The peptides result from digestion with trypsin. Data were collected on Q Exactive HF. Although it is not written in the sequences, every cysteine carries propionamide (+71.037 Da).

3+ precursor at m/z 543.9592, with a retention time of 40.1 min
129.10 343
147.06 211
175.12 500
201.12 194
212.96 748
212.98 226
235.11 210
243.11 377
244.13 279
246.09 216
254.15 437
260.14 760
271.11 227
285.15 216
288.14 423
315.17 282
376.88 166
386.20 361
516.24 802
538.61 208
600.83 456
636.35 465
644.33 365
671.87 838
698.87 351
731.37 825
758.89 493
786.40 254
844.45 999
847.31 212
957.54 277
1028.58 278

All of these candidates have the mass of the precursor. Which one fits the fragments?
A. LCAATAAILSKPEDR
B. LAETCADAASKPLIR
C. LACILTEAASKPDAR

Answer: A
A count of matched b and y ions gives 12 for A, 2 for B and 3 for C.

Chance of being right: 99%
Fragment annotation: 175.12 y1; 516.24 y4; 644.33 y5; 731.37 y6; 844.45 y7; 957.54 y8; 1028.58 y9; 600.83 y11(2+); 636.35 y12(2+); 671.87 y13(2+); 758.89 y14(2+); 288.14 b2; 260.14 a2; 201.12 internal LS; 244.13 internal AAT; 246.09 internal CA; 315.17 internal AATA